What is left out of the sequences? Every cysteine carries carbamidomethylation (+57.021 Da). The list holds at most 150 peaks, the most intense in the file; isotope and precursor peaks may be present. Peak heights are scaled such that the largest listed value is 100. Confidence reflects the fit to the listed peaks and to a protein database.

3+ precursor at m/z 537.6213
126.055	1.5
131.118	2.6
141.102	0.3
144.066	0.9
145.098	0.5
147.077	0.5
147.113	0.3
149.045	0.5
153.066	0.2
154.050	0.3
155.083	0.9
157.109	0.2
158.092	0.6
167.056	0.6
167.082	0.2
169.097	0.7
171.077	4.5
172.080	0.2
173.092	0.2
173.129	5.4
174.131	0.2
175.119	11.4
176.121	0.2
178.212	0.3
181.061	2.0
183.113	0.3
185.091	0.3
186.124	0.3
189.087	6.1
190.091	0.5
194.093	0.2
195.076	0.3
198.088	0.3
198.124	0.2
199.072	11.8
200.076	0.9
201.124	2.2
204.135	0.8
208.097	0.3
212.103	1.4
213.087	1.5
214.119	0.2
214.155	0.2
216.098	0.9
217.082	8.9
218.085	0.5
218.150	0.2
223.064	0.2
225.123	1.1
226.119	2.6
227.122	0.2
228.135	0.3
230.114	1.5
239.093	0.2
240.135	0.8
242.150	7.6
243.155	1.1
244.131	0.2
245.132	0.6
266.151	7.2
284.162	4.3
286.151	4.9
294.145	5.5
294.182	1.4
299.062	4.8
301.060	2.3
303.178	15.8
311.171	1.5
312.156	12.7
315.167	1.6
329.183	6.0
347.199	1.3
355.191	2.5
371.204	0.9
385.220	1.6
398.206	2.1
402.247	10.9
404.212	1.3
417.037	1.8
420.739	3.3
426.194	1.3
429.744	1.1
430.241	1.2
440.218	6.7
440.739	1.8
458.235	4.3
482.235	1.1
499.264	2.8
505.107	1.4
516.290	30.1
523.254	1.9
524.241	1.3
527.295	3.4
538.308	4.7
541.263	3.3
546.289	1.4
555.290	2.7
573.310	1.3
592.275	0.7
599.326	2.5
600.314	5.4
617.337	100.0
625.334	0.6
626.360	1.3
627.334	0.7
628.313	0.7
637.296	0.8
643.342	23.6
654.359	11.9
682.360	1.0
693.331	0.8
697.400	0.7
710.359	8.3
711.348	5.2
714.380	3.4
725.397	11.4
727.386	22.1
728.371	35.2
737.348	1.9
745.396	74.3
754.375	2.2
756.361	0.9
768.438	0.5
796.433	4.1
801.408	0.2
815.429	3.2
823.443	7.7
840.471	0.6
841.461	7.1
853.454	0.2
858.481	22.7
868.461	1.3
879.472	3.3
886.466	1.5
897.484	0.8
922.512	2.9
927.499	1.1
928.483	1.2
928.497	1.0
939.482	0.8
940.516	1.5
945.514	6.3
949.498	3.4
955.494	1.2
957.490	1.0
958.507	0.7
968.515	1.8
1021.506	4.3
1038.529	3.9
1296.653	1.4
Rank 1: RVDSPVAATAPAAAEGK - 0.90
Modifications: none
Matched intensity: 13%
Cleavages seen: 12 of 16
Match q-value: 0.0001
Neutral mass: 1609.842 Da
Peak assignments: y1 (147.113), y2-H2O (186.124), y2 (204.135), y3-H2O (315.167), b3 (371.204), y4 (404.212), a4 (430.241), b4 (458.235), a5 (527.295), y6 (546.289), b5 (555.290), y7-H2O (625.334), a6 (626.360), y7 (643.342), b6 (654.359), a7 (697.400), y8 (714.380), b7 (725.397), a8 (768.438), b8 (796.433), y9 (815.429), y10-H2O (868.461), b9-H2O (879.472), y10 (886.466), b9 (897.484), y11-H2O (939.482), b10 (968.515)

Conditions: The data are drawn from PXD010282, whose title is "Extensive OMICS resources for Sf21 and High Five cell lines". The study's record names Spodoptera frugiperda and Trichoplusia ni. Experimental condition: strain: High Five; material: cells; extract: tryptic peptides, high pH reversed-phase prefractionated; method: MaxQuant Andromeda peak list, HCD FTMS. Enzymatic digestion was performed using trypsin. Charge deconvolution was applied to those fragments whose charge was readable.